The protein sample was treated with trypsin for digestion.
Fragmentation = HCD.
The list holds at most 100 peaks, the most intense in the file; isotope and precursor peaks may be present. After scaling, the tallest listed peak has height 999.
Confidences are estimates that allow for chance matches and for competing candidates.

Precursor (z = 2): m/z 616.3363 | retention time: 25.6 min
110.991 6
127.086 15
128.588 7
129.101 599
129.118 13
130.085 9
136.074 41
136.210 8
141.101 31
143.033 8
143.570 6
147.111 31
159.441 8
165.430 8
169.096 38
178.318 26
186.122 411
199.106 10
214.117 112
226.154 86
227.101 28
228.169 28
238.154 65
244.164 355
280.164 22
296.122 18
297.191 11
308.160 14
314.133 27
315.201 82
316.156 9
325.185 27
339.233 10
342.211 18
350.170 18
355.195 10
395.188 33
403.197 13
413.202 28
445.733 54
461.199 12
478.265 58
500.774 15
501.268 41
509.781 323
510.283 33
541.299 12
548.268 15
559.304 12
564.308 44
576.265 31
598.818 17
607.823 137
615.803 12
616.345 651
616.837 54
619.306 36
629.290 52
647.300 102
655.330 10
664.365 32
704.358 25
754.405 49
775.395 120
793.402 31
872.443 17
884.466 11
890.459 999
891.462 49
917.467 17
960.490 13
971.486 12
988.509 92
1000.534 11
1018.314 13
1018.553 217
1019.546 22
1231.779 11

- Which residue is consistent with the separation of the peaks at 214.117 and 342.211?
  Observed 128.094, residue mass 128.095, matched to lysine (K).

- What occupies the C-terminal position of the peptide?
  Lysine (K)

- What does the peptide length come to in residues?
  Peptide length = 11 residues.

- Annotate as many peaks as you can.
  129.101 y(1)-H2O, 130.085 y(1)-NH3, 136.074 Imm-Y, 141.101 internal AP-CO, 147.111 y(1), 169.096 internal AP, 186.122 a(2), 199.106 internal PE-CO, 214.117 b(2), 226.154 y(2)-H2O, 227.101 internal PE, 228.169 internal VK, 244.164 y(2), 296.122 internal PES-H2O, 297.191 y(3)-H2O, 314.133 internal PES, 315.201 y(3), 325.185 b(3)-NH3, 342.211 b(3), 350.170 internal SVY, 355.195 internal KPE, 413.202 internal PESV, 445.733 y(8)^2+, 478.265 y(4), 500.774 y(9)-H2O^2+, 501.268 y(9)-NH3^2+, 509.781 y(9)^2+, 510.283 y(9)^2+ 13C, 576.265 internal PESVY, 607.823 precursor-NH3^2+, 647.300 internal PESVYA, 664.365 y(6), 754.405 b(7), 775.395 y(7)-H2O, 793.402 y(7), 872.443 y(8)-H2O, 890.459 y(8), 891.462 y(8) 13C, 917.467 b(8), 971.486 b(9)-NH3, 988.509 b(9), 1000.534 y(9)-H2O, 1018.553 y(9)

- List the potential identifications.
  NVKPESVYAPK [0.99]

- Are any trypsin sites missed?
  None were missed.

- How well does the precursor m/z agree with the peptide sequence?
  Expected m/z 616.3377; deviation -2.3 ppm.

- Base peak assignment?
  The peak at m/z 890.459 comes from y(8), that is, the last 8 residues (PESVYAPK), charge 1+.

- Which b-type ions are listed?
  b2, b3, b7, b8 and b9.